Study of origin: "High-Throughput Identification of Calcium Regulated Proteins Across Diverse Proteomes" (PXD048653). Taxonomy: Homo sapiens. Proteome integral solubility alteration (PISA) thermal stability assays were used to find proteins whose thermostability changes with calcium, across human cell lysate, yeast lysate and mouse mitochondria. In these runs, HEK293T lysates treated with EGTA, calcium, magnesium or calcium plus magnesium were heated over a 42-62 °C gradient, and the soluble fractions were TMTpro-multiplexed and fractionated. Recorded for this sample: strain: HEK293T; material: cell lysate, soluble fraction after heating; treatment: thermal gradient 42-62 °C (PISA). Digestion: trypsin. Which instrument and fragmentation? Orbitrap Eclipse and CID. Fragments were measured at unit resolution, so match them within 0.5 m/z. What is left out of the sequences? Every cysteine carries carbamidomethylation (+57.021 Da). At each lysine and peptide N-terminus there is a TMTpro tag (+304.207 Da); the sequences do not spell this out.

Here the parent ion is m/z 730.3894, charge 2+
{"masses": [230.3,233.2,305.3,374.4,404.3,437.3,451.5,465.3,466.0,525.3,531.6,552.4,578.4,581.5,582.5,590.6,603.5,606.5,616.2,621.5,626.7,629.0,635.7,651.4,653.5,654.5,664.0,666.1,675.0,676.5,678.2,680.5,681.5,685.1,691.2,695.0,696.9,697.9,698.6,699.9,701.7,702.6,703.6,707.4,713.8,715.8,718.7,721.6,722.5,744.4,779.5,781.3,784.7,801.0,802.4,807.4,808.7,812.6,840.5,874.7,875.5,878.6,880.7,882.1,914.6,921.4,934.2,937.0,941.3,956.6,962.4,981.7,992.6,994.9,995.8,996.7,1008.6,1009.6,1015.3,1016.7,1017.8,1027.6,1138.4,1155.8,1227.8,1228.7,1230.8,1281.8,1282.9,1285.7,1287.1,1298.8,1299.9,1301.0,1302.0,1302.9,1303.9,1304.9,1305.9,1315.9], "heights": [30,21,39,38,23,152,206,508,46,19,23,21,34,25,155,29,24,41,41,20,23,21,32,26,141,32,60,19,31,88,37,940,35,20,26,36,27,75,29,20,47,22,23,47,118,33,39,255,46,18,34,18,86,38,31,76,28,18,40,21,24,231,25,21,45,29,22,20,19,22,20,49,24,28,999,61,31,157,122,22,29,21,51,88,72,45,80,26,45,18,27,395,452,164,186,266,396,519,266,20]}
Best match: CPNMAMK
ID confidence: 95%
Modifications: only the fixed ones; Elemental formula: C49[13C]14H108N12[15N]4O16S3; Calculated monoisotopic mass: 1458.7642 Da; Precursor mass error: +0.0 ppm; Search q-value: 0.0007; Organism: Homo sapiens; Stretches of unproven order: P2-N3
Explained peaks: 451.5 -> y1 +K, 582.5 -> y2 +M, 653.5 -> y3 +A, 784.7 -> y4 +M, 995.8 -> y6 +PN, 465.3 -> b1 +C, 676.5 -> b3 +PN, 807.4 -> b4 +M, 878.6 -> b5 +A, 1009.6 -> b6 +M, 992.6 -> b6-NH3, 437.3 -> a1, 721.6 -> parent-H2O(2+), 654.5 -> y3 isotope, 996.7 -> y6 isotope